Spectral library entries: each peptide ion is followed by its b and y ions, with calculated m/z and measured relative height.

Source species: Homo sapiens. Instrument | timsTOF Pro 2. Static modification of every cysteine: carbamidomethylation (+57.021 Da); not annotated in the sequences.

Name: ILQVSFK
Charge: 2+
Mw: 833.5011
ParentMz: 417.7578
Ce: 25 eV
mass: [227.175, 294.181, 355.234, 381.213, 480.282, 608.340, 721.424]
h: [31.4, 39.5, 23.1, 27.7, 26.8, 47.0, 100.0]
label: ["b2", "y2", "b3", "y3", "y4", "y5", "y6"]

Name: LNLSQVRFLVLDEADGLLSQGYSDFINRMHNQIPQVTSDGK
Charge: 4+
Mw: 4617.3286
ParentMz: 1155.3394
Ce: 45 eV
mass: [228.134, 536.319, 799.949, 831.421, 885.973, 942.515, 999.057, 1071.631, 1106.602, 1186.606, 1268.106, 1311.622, 1368.164, 1453.217, 1668.283]
h: [45.3, 69.6, 7.4, 39.9, 65.5, 100.0, 48.0, 41.2, 70.3, 39.9, 75.0, 61.5, 44.6, 64.8, 39.9]
label: ["b2", "b9++", "b14++", "y8", "b16++", "b17++", "b18++", "b9", "b20++", "y11", "y22++", "y23++", "y24++", "y26++", "y30++"]

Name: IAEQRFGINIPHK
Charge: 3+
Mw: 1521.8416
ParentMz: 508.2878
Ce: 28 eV
mass: [284.172, 381.224, 494.309, 515.277, 541.317, 571.819, 605.346, 608.352, 620.346, 669.867, 688.875, 705.386, 721.436, 778.457, 802.421, 915.505, 925.525, 1029.548, 1081.626, 1142.632]
h: [26.5, 100.0, 19.4, 16.2, 28.8, 45.0, 33.3, 9.1, 2.1, 36.1, 26.7, 68.4, 18.7, 13.1, 10.3, 22.9, 21.3, 3.0, 15.0, 13.8]
label: ["y2", "y3", "y4", "b9++", "y9++", "b10++", "y10++", "y5", "b11++", "y11++", "b12++", "y12++", "y6", "y7", "b7", "b8", "y8", "b9", "y9", "b10"]

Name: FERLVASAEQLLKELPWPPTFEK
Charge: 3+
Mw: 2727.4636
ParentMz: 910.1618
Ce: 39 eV
mass: [433.219, 502.264, 622.835, 645.372, 679.377, 718.377, 743.425, 799.453, 807.946, 864.488, 874.478, 913.015, 928.004, 1001.509, 1003.521, 1006.054, 1054.581, 1291.686, 1371.731]
h: [50.0, 18.5, 63.7, 57.5, 60.3, 61.6, 65.8, 77.4, 56.8, 66.5, 35.6, 70.6, 100.0, 95.9, 29.4, 49.3, 82.2, 41.1, 47.9]
label: ["b3", "b9++", "b11++", "b5", "b12++", "y6", "b13++", "y13++", "b14++", "b15++", "b8", "b16++", "y15++", "y8", "b9", "b17++", "b18++", "b22++", "y11"]

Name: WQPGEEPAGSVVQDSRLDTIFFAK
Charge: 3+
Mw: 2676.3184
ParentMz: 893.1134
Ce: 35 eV
mass: [218.150, 315.145, 598.262, 726.419, 727.305, 863.462, 891.973, 976.018, 1040.539, 1133.571, 1138.516, 1182.098, 1197.663, 1230.595, 1539.817]
h: [88.3, 100.0, 47.5, 33.0, 63.7, 40.2, 5.0, 67.0, 45.8, 39.7, 46.9, 86.6, 16.8, 34.1, 5.0]
label: ["y2", "b2", "b5", "y6", "b6", "y15++", "y16++", "y18++", "y19++", "y21++", "b11", "y22++", "y10", "b22++", "y13"]